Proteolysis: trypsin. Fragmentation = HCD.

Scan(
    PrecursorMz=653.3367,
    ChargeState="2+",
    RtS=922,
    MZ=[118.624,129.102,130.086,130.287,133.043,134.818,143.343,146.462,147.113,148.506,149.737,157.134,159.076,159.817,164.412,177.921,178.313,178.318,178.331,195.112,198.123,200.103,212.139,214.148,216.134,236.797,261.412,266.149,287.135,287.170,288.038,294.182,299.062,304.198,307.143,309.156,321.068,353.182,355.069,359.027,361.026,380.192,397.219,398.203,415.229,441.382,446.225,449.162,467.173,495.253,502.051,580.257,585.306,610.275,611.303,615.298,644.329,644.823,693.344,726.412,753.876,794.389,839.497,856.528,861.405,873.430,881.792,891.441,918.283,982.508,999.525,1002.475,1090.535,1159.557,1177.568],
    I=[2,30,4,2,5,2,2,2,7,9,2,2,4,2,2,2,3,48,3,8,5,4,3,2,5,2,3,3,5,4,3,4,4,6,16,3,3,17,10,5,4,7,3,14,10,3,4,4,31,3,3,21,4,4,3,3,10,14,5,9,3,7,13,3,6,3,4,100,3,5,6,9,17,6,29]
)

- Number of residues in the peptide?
  11 residues.

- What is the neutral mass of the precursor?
  Take the m/z, subtract 1.00728, multiply what remains by 2, and you get 1304.659 Da.

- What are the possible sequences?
  KSAQPTLIC[Carbamidomethyl]C[Carbamidomethyl]K - 0.99

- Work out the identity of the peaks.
  129.102 [y1-H2O], 130.086 [y1-NH3], 133.043 [C(cam) immonium], 147.113 [y1], 159.076 [int. SA], 198.123 [b2-H2O], 200.103 [int. AQ], 216.134 [b2], 287.135 [int. SAQ], 287.170 [b3], 307.143 [y2], 321.068 [int. C[Carbamidomethyl]C[Carbamidomethyl]], 397.219 [b4-H2O], 398.203 [b4-NH3], 415.229 [b4], 446.225 [y7 2+], 449.162 [y3-H2O], 467.173 [y3], 495.253 [b5-NH3], 580.257 [y4], 585.306 [int. PTLIC[Carbamidomethyl]], 644.329 [precursor-H2O 2+], 644.823 [precursor-NH3 2+], 693.344 [y5], 726.412 [b7], 794.389 [y6], 839.497 [b8], 873.430 [y7-H2O], 891.441 [y7], 982.508 [b9-NH3], 999.525 [b9], 1002.475 [y8-NH3], 1090.535 [y9], 1159.557 [b10], 1177.568 [y10]

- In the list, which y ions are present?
  y1, y2, y3, y4, y5, y6, y7, y9 and y10.

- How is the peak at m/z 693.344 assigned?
  The ion y5 gives the peak at m/z 693.344; it corresponds to the last 5 residues (LICCK), charge 1+.